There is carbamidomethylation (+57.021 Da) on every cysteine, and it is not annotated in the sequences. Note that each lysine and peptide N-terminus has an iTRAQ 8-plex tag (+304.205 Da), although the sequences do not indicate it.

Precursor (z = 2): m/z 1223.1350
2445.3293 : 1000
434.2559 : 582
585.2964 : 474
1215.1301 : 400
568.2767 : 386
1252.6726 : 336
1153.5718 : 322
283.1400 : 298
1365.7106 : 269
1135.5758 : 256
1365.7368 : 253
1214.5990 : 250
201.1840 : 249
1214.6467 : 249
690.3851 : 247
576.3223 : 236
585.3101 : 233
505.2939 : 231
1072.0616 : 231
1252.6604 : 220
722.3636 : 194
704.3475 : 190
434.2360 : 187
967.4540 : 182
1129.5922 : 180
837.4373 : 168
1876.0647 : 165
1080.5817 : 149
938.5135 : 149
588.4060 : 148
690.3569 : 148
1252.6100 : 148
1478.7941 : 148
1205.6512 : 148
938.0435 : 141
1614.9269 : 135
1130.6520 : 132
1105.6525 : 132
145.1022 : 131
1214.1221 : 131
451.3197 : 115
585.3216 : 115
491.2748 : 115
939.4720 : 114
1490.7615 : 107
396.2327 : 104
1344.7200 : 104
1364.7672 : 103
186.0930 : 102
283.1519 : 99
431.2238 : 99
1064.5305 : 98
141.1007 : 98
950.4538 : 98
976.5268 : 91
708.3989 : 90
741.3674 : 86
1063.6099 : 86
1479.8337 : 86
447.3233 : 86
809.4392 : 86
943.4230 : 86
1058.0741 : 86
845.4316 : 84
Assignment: EAANFTSQVIIMNHPGQIGN (99%)
Calculated mass: 2444.2425 Da
Precursor error: +5.3 ppm
Intensity explained: 41%
Backbone bonds with an ion: 13 of 19
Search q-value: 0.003
Cleavage: one end was not made by the enzyme
Residues whose order the peaks leave open: T6-Q8, M12-N13, P15-G16, I18-N20
Peaks accounted for: 431.2238 [y4], 585.2964 [y6], 722.3636 [y7], 967.4540 [y9], 434.2559 [b1], 505.2939 [b2], 576.3223 [b3], 690.3851 [b4], 837.4373 [b5], 1153.5718 [b8], 1252.6604 [b9], 1365.7368 [b10], 1478.7941 [b11], 1072.0616 [b17²⁺], 568.2767 [y6-NH3], 1490.7615 [y14-NH3], 1135.5758 [b8-H2O], 1214.1221 [precursor-H2O²⁺], 1214.5990 [precursor-NH3²⁺], 283.1400 [PGQ internal]

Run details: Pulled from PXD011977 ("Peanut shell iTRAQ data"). Biological source: Arachis hypogaea. Conditions of this sample: run type: fraction series; material: shell; extract: high-pH reversed-phase peptide fraction; itraq channels: mixed treatment conditions. Enzyme used for proteolysis: trypsin. Recorded on TripleTOF 5600.